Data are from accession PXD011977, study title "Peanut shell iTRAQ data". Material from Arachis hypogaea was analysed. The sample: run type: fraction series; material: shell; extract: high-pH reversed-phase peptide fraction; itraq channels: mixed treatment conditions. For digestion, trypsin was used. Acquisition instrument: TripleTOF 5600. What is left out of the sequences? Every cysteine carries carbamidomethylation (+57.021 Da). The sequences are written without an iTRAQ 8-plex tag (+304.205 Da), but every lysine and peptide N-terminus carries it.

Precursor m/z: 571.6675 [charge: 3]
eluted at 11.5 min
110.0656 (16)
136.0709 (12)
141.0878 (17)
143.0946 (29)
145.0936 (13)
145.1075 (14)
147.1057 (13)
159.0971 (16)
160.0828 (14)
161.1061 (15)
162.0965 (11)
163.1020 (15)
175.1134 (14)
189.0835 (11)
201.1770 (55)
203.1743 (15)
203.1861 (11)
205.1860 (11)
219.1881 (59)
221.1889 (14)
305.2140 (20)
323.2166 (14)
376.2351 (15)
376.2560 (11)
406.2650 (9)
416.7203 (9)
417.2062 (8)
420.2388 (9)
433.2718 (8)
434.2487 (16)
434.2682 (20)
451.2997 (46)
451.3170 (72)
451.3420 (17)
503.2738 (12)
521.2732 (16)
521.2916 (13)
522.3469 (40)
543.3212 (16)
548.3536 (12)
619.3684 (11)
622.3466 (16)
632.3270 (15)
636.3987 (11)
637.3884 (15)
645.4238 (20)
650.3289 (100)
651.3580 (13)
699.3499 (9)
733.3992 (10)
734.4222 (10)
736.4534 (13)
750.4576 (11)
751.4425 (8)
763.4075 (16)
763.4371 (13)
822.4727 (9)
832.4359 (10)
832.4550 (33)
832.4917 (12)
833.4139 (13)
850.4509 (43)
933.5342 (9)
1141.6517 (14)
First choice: ESEISLNNAK
Match probability: 99%
Other possibilities: none close
Modified residues: only the fixed ones
Theoretical neutral mass: 1711.9566 Da
Precursor error: +14.0 ppm
Share of listed intensity explained: 35%
Cleavages seen: 8 of 9
Taxon: Arachis hypogaea
Observed mass: 1711.981 Da
Residues the ladder does not order: L6-N7
Labelled peaks: {"y1": 451.3170, "y2": 522.3469, "y3": 636.3987, "b1": 434.2487, "b2": 521.2916, "b3": 650.3289, "b4": 763.4075, "b5": 850.4509, "y3-NH3": 619.3684, "y6-NH3": 933.5342, "b2-H2O": 503.2738, "b3-H2O": 632.3270, "b5-H2O": 832.4359, "a1": 406.2650, "a3": 622.3466, "intact tag": 305.2140}